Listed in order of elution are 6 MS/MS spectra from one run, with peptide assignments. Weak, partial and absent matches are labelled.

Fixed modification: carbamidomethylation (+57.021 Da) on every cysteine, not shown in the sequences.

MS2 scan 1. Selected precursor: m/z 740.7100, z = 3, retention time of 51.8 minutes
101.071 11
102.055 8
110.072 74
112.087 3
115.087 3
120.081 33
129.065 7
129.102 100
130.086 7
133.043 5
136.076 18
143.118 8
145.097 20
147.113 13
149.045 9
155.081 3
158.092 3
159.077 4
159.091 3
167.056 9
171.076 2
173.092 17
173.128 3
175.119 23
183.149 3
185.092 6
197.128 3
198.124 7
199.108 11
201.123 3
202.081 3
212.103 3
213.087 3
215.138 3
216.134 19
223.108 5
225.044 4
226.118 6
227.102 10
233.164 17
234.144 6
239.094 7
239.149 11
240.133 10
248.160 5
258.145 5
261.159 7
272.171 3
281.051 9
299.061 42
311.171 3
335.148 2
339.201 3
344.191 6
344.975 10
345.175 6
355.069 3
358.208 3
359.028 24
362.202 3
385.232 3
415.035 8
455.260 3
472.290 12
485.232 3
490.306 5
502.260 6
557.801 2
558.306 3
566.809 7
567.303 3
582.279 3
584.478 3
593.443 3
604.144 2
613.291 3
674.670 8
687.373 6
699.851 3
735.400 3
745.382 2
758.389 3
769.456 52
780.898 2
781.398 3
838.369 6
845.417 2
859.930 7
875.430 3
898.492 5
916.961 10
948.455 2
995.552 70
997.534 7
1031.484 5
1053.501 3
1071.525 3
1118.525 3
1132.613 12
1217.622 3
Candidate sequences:
- TASKNSAADLEHPEPSLPLSR | 90%
Modifications: none; Theoretical neutral mass: 2219.1182 Da; Taxon: Homo sapiens; Residues the ladder does not order: T1-A2, S3-K4, S6-A7, D9-E11, P15-L17, P18-S20
Matched peaks:
imm(H) 110.072
y9 995.552
y7 769.456
y1 175.119
a2 145.097
b2 173.092
y4 472.290
y10 1132.613
y17++ 916.961
imm(E) 102.055
y10++ 566.809
y16++ 859.930
b5 502.260
y8 898.492
y1-NH3 158.092
y4-NH3 455.260
b12++ 613.291
y10-H2O++ M+1 558.306
imm(R-NH3) 112.087
y7++ 385.232
y3-NH3 358.208
y14++ M+1 781.398
b2-H2O 155.081
b5-NH3 485.232
y14++ 780.898
y10-H2O++ 557.801
y13++ 745.382

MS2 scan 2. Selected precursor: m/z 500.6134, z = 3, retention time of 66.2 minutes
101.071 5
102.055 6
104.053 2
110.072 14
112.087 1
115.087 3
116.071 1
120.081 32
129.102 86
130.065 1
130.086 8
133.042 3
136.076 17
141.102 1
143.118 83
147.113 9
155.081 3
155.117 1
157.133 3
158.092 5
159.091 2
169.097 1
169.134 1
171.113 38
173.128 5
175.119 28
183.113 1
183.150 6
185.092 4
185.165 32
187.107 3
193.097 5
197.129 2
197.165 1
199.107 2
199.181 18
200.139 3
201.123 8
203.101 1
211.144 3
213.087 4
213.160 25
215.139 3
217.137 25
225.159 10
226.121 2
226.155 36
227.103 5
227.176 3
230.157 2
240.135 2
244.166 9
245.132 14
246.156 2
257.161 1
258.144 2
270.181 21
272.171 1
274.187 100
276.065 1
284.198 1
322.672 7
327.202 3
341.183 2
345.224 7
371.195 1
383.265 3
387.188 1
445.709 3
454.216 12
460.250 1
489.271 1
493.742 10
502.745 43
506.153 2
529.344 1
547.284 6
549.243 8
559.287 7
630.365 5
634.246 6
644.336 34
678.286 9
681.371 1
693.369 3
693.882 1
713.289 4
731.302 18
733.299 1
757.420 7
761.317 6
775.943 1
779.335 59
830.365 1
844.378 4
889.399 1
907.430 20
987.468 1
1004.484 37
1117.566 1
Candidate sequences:
- GLVLLPKTECDVR | 99%
Modifications: only the fixed ones; Theoretical neutral mass: 1498.8177 Da; Taxon: Homo sapiens; Residues the ladder does not order: G1-L2, C10-D11
Matched peaks:
y2 274.187
a2 143.118
y6 779.335
y8++ 502.745
b2 171.113
y8 1004.484
int PK 226.155
int LV-CO 185.165
y1 175.119
int LV 213.160
b3 270.181
y7 907.430
int LL-CO 199.181
int PKTECD 731.302
y7++ 454.216
y8-H2O++ 493.742
y5 678.286
y4 549.243
y9++ 559.287
int LP-CO 183.150
y6-H2O 761.317
imm(E) 102.055
y1-NH3 158.092
y7-NH3++ 445.709
b4 383.265
int PKT 327.202
imm(C(cam)) 133.042
int LP 211.144
int LL 227.176
int TECD 506.153
y9 1117.566
y2-NH3 257.161
int CD 276.065
imm(R-NH3) 112.087

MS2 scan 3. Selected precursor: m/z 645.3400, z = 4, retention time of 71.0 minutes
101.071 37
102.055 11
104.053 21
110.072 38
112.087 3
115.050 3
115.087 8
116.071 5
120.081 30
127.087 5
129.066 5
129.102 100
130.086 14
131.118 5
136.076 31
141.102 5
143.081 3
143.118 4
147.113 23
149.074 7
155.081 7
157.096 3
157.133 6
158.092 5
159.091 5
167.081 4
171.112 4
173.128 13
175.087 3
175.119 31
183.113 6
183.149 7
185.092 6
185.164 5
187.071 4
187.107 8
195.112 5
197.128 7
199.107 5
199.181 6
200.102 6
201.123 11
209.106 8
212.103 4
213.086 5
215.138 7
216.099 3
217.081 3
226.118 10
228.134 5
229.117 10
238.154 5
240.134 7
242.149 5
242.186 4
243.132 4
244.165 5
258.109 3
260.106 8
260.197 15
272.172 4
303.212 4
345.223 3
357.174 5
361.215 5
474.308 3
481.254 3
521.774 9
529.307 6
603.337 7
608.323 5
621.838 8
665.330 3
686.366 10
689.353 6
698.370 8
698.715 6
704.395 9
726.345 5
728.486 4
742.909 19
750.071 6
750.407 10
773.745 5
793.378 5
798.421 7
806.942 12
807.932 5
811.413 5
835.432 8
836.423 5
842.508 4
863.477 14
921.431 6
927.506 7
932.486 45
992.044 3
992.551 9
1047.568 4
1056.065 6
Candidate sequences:
- MQAHQEKLQLEQLRLEEEVAR | 99%
Modifications: none; Theoretical neutral mass: 2577.3333 Da; Taxon: Homo sapiens; Residues the ladder does not order: M1-Q2, E6-K7, Q12-E18, V19-A20
Matched peaks:
imm(H) 110.072
imm(Q) 101.071
y1 175.119
imm(M) 104.053
y12++ 742.909
y14++ 863.477
y13++ 806.942
imm(E) 102.055
y18+++ M+1 750.407
y11++ 686.366
y17+++ 704.395
b2 260.106
y10++ 621.838
y13-NH3++ 798.421
y17++ 1056.065
y18+++ 750.071
y1-NH3 158.092
y19+++ 773.745
y17-NH3++ 1047.568
imm(R-NH3) 112.087
y16++ 992.044
y3 345.223

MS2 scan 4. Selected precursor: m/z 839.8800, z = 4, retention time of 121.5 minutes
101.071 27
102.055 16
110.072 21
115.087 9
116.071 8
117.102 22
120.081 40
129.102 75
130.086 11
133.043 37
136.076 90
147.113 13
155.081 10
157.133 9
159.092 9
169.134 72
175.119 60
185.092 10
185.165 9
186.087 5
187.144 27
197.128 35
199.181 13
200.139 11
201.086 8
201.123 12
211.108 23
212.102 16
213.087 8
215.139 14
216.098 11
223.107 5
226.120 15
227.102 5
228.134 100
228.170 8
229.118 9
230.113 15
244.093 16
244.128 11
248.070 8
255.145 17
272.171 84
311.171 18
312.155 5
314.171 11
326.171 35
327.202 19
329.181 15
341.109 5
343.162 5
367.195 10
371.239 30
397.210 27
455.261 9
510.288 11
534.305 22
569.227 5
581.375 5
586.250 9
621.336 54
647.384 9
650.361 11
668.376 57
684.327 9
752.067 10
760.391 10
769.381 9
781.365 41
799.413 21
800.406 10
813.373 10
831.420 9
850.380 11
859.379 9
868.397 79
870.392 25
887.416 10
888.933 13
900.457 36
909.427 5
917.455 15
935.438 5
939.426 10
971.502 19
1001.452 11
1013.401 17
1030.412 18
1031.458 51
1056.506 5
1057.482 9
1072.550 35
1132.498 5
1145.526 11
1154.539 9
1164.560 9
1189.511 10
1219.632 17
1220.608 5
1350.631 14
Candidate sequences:
- VQVQDNEGCPVEALVKDN[+0.9840]GNGTYSCSYVPR | 45%
- VQVQDNEGCPVEALVKDNGN[+0.9840]GTYSCSYVPR | 40%
- VQVQDNEGCPVEALVKDNGNGTYSCSYVPR via the M+1 peak | 5%
Taxon: Homo sapiens
Matched peaks (first sequence):
b2 228.134
imm(Y) 136.076
y2 272.171
y7 868.397
int PV-CO 169.134
y1 175.119
y5 621.336
y8 1031.458
y6 781.365
imm(C(cam)) 133.043
int PVE 326.171
int PV 197.128
y3 371.239
int PVEA 397.210
imm(Q) 101.071
b8 870.392
b2-NH3 211.108
y4 534.305
b3 327.202
b9 1030.412
y5++ 311.171
y2-NH3 255.145
b9-NH3 1013.401
int QD 244.093
imm(E) 102.055
int VE-CO 201.123
int QD-CO 216.098
int PVEAL 510.288
y7-H2O 850.380
a2 200.139
int EAL 314.171
int KD 244.128
b7 813.373
b6 684.327
b22-H2O++ 1154.539
int VE 229.118
b4 455.261
y19-NH3++ 1057.482
int SC 248.070
int EA 201.086
int VK 228.170
y9 1132.498
int VQD 343.162

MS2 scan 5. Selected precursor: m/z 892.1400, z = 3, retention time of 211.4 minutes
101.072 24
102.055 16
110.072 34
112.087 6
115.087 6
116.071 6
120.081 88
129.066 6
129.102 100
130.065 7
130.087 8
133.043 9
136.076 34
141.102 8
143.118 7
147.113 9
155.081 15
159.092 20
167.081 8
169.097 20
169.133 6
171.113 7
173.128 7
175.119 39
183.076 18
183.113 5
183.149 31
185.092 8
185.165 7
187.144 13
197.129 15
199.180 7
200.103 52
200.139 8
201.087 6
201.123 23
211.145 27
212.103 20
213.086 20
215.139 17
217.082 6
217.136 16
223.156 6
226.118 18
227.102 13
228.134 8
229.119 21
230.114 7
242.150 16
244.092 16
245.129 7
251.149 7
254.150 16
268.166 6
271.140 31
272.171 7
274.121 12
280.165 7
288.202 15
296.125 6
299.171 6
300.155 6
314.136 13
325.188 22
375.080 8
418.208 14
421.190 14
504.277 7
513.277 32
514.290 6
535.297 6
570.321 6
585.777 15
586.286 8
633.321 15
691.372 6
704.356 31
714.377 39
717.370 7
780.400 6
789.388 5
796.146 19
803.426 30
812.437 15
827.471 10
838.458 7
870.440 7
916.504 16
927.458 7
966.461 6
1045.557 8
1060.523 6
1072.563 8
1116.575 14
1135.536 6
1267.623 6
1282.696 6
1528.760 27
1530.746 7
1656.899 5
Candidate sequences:
- AQAFISTQGLKPDTVAELVAEEVTR via the M+1 peak | 55%
- AQAFISTQ[+0.9840]GLKPDTVAELVAEEVTR | 35%
Either deamidation, or the instrument picked a heavier isotope.
Taxon: Homo sapiens
Matched peaks (first sequence):
imm(F) 120.081
b2 200.103
y1 175.119
b5-H2O 513.277
y6 704.356
b3 271.140
y7 803.426
imm(Q) 101.072
b2-NH3 183.076
imm(E) 102.055
y8 916.504
y5 633.321
b4 418.208
int PDT 314.136
y9 1045.557
y4 504.277
int QGL 299.171
int PDT-H2O 296.125
int VAE 300.155
imm(R-NH3) 112.087

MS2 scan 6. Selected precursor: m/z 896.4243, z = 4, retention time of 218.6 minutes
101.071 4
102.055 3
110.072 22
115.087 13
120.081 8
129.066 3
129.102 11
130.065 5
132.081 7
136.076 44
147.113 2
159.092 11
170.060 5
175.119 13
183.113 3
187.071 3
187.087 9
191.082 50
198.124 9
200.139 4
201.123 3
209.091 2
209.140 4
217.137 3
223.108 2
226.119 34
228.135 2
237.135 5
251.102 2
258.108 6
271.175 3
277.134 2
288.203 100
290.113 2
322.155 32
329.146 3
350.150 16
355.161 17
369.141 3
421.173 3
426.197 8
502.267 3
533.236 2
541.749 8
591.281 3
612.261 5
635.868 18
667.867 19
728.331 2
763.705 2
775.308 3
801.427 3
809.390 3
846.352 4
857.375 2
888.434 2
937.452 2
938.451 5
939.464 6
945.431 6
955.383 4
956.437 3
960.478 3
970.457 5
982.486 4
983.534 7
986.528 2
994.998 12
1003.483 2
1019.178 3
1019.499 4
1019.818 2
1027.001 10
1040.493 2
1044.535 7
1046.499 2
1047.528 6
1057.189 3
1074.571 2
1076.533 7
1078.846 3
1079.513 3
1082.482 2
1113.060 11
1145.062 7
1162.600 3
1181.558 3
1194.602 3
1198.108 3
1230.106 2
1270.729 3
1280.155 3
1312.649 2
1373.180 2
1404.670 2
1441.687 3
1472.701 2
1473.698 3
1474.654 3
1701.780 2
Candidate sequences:
- YWPQEAGEYAVHVLCNSEDIRLSPFM[+15.9949]ADIR | 90%
Modifications: oxidation on M26; Theoretical neutral mass: 3581.6708 Da; Taxon: Homo sapiens; Residues the ladder does not order: Y1-W2, P3-Q4, E5-A6, G7-Y9, C15-D19, I20-D28
Matched peaks:
y2 288.203
imm(Y) 136.076
int PQ 226.119
a2 322.155
imm(H) 110.072
y11++ 667.867
y11-CH4SO++ 635.868
int PQE 355.161
b2 350.150
y1 175.119
y17-CH4SO++ 994.998
y19-CH4SO++ 1113.060
imm(W) 159.092
y17++ 1027.001
int PQ-CO 198.124
int PQEA 426.197
imm(F) 120.081
y18++ 1076.533
y19++ 1145.062
y18-CH4SO++ 1044.535
int QE 258.108
y9-H2O 1047.528
y16-CH4SO++ 938.451
int VH 237.135
y16++ 970.457
int PQEAGE 612.261
int VH-CO 209.140
imm(Q) 101.071
int GE 187.071
y7-CH4SO 801.427
y2-NH3 271.175
y21-CH4SO++ 1198.108
y20-CH4SO++ 1162.600
int LS-H2O 183.113
int AGEY 421.173
int QEA 329.146
y11-CH4SO 1270.729
imm(E) 102.055
y20++ 1194.602
int LS 201.123
int AG 129.066
y21++ 1230.106
y26+++ 1003.483
y24++ 1404.670
b25-H2O++ 1472.701
y19+++ 763.705

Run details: The sample derives from Homo sapiens. Sample conditions: material: peripheral blood mononuclear cells; treatment: untreated control; extract: nuclear proteins; method: Q Exactive LC-MS/MS. Protease for the digest: trypsin. Spectra were acquired by HCD fragmentation.